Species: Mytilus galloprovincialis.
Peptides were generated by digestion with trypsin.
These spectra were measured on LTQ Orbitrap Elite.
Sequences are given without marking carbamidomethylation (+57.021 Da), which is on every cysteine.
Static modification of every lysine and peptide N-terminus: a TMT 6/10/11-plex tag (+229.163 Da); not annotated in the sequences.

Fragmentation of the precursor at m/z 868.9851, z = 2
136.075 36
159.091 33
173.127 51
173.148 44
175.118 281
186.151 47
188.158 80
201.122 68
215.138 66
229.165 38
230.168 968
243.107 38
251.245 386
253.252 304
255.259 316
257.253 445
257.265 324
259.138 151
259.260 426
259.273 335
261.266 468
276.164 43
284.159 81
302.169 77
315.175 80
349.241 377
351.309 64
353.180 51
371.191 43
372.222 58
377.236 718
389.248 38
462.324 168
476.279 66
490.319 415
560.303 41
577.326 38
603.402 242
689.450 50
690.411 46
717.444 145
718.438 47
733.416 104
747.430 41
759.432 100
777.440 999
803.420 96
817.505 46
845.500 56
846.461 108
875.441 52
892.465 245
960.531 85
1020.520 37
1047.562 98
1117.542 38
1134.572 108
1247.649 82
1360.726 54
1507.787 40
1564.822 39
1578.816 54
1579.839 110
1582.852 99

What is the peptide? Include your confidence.
* FILNQN[+0.9840]SLTSLTR (confidence 99%)

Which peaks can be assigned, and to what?
* 173.127 = int. SL-CO
* 175.118 = y1
* 201.122 = int. SL
* 215.138 = int. LT
* 230.168 = tag ion
* 243.107 = int. NQ
* 259.138 = y2-NH3
* 276.164 = y2
* 284.159 = int. SLT-H2O
* 302.169 = int. SLT
* 349.241 = a1
* 372.222 = y3-NH3
* 377.236 = b1
* 389.248 = y3
* 462.324 = a2
* 476.279 = y4
* 490.319 = b2
* 560.303 = y5-NH3
* 577.326 = y5
* 603.402 = b3
* 689.450 = a4
* 690.411 = y6
* 717.444 = b4
* 759.432 = y7-H2O
* 777.440 = y7
* 817.505 = a5
* 845.500 = b5
* 875.441 = y8-NH3
* 892.465 = y8
* 960.531 = b6
* 1020.520 = y9
* 1047.562 = b7
* 1117.542 = y10-NH3
* 1134.572 = y10
* 1247.649 = y11
* 1360.726 = y12